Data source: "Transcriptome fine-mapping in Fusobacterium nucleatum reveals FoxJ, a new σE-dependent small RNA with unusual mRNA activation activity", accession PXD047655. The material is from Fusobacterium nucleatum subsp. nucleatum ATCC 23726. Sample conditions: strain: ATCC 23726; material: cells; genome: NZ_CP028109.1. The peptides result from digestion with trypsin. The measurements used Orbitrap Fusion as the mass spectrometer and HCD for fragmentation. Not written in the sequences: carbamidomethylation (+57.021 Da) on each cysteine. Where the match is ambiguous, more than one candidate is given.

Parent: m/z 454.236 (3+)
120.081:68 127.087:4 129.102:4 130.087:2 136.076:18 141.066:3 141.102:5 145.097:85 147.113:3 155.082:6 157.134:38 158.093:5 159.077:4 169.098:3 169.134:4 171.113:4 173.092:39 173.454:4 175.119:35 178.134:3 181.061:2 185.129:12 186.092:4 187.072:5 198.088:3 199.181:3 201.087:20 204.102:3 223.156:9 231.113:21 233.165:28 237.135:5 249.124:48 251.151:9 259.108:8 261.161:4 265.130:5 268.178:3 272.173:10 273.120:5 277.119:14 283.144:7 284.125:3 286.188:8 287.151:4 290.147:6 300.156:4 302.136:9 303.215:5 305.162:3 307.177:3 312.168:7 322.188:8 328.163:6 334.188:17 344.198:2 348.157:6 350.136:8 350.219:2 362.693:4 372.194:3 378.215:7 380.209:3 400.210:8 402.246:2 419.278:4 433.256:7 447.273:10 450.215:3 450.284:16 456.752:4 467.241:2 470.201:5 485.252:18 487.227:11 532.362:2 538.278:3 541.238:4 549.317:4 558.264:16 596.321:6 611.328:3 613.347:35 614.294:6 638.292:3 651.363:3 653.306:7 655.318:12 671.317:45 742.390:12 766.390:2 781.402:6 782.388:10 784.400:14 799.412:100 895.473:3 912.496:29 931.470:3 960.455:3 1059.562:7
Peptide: TAEFIGEYFRK
Posterior probability: 99%
Cleavages seen: 9 of 10
Protein match: Single-stranded DNA-binding protein (ssb, Q8RE26)
Position in protein: 58-68
Organism: Fusobacterium nucleatum
Observed mass: 1359.686 Da
Order not shown by the fragments: T1-A2
Fragment annotation: 147.11 -> y1, 303.22 -> y2, 450.28 -> y3, 613.35 -> y4, 307.18 -> y4++, 742.39 -> y5, 799.41 -> y6, 400.21 -> y6++, 912.50 -> y7, 456.75 -> y7++, 1059.56 -> y8, 173.09 -> b2, 302.14 -> b3, 129.10 -> y1-H2O, 130.09 -> y1-NH3, 286.19 -> y2-NH3, 433.26 -> y3-NH3, 596.32 -> y4-NH3, 362.69 -> y5-H2O++, 781.40 -> y6-H2O, 782.39 -> y6-NH3, 895.47 -> y7-NH3, 155.08 -> b2-H2O, 284.13 -> b3-H2O, 145.10 -> a2, 159.08 -> int GE-CO, 171.11 -> int IG, 187.07 -> int GE, 201.09 -> int AE, 233.17 -> int FI-CO, 249.12 -> int EF-CO, 259.11 -> int EF-H2O, 261.16 -> int FI, 277.12 -> int EF, 300.16 -> int IGE, 348.16 -> int AEF, 350.14 -> int GEY, 467.24 -> int YFR, 120.08 -> immonium F, 136.08 -> immonium Y